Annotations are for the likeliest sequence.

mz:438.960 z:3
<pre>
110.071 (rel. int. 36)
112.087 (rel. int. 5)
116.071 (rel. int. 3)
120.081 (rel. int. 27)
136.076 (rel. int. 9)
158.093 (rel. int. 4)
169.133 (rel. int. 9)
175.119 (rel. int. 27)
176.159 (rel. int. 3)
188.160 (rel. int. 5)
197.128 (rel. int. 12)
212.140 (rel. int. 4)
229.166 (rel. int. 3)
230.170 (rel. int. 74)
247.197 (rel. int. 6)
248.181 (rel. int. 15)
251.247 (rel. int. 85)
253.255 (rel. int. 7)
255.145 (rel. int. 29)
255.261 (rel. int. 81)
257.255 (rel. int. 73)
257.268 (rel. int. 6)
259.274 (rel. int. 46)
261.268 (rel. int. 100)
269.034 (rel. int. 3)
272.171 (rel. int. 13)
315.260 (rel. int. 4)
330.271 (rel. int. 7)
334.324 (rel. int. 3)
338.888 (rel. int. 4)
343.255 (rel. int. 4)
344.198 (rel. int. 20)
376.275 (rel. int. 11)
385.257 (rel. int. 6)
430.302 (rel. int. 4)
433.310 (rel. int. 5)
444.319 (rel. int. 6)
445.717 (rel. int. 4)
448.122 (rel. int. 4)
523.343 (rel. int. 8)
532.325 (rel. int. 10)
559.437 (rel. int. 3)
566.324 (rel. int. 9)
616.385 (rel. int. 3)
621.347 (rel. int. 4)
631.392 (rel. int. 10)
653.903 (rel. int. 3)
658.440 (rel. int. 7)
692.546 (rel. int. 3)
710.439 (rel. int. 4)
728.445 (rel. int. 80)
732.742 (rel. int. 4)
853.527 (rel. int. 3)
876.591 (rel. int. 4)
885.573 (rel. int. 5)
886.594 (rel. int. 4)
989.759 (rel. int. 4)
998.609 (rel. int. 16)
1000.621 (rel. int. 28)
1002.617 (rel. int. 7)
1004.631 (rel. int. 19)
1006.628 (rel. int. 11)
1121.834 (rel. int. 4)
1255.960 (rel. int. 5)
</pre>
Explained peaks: 175.119 y1; 272.171 y2; 385.257 y3; 532.325 y4; 631.392 y5; 728.445 y6; 158.093 y1-17; 255.145 y2-17; 559.437 a1; 344.198 int. PVF; 112.087 imm(R-17); 120.081 imm(F); 230.170 tag ion
Suggested sequence: [TMT6plex]-K[TMT6plex]PVFLPR
Reliability: firm
Modifications: a TMT 6/10/11-plex tag on the N-terminus and a TMT 6/10/11-plex tag on K1; Elemental formula: C58[13C]8H109N13[15N]2O12; Calculated mass: 1313.8589 Da; Cleavages seen: 6 of 6; Observed mass: 1313.858 Da

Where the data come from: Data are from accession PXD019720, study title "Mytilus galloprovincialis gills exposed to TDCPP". Organism of origin: Mytilus galloprovincialis. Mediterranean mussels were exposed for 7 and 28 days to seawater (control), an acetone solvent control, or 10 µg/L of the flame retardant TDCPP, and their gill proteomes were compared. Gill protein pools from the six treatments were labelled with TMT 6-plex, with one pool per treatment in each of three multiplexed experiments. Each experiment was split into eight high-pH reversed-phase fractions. Sample conditions: run type: fraction series; material: gills; mixed conditions: control, solvent control (acetone) and TDCPP 10 µg/L at 7 and 28 days; extract: high pH reversed-phase peptide fraction; fraction: fraction 8. Proteins were cut into peptides with trypsin. Instrument for these spectra: LTQ Orbitrap Elite.